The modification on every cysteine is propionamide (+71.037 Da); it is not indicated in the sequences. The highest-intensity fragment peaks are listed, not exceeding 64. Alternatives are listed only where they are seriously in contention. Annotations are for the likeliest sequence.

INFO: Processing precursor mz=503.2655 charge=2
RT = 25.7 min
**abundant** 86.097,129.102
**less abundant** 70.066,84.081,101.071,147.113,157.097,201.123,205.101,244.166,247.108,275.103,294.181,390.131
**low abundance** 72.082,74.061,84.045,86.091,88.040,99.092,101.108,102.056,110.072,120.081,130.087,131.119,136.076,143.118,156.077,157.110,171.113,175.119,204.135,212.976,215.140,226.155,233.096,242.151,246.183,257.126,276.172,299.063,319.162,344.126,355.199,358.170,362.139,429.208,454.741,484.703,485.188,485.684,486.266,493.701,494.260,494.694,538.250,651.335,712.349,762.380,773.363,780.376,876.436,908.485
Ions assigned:
y1 147.113
y2 294.181
y4 538.250
y5 651.335
y6 780.376
y7 2+ 454.741
b2 226.155
b3 355.199
b6 712.349
y1-H2O 129.102
y1-NH3 130.087
y2-H2O 276.172
parent-H2O 2+ 494.260
immonium P 70.066
immonium E-H2O 84.045
immonium K-NH3 84.081
immonium L/I 86.097
immonium D 88.040
immonium K 101.108
immonium E 102.056
immonium F 120.081
Best hit: PKELEDFK
Certainty: 99%
Molecular formula: C46H72N10O15
Calculated monoisotopic mass: 1004.5179 Da
Intensity explained: 58%
Cleavages seen: 6 of 7
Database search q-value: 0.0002
Protein: Glutamate dehydrogenase 1, mitochondrial (GLUD1, P00366)
Measured neutral mass: 1004.516 Da
Order not fixed by the main ion series: E5-D6

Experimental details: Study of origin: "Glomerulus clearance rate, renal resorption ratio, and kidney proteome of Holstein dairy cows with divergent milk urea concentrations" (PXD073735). The sample was prepared from Bos taurus. The sample: strain: German Holstein; material: kidney cortex and medulla; medium: total mixed ration, 15% crude protein. The protease here was trypsin. Spectrometer: Q Exactive HF.